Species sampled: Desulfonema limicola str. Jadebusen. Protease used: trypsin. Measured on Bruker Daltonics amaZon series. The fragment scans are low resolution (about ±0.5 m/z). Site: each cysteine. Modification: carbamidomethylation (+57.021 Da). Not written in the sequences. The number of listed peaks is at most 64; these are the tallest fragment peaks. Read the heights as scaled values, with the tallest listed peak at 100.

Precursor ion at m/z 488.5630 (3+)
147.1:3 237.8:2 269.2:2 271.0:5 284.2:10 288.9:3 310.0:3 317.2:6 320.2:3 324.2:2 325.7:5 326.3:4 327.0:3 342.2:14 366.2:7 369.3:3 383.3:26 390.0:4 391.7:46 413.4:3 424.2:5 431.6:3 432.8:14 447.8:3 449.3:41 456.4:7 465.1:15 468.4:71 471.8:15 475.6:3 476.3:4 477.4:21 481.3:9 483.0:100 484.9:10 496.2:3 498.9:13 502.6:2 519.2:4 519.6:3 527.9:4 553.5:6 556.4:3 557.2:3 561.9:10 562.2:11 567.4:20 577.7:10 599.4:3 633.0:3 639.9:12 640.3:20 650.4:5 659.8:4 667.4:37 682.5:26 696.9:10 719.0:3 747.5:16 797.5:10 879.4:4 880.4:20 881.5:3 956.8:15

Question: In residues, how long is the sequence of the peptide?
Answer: 13 residues in total.

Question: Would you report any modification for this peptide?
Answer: No, none to report.

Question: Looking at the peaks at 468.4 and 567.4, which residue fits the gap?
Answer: Subtraction gives 99.0, which matches the residue mass of valine (V) (99.1).

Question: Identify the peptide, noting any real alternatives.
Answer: ANRPNNDDVGTYK 0.99

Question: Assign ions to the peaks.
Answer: 468.4 [y4]; 567.4 [y5]; 284.2 [y5²⁺]; 682.5 [y6]; 797.5 [y7]; 456.4 [y8²⁺]; 562.2 [y10²⁺]; 639.9 [y11²⁺]; 696.9 [y12²⁺]; 465.1 [y12³⁺]; 342.2 [b3]; 553.5 [b5]; 667.4 [b6]; 391.7 [b7²⁺]; 449.3 [b8²⁺]; 498.9 [b9²⁺]; 577.7 [b11²⁺]; 483.0 [parent-H2O³⁺]

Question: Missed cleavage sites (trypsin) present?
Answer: Missed cleavages: none.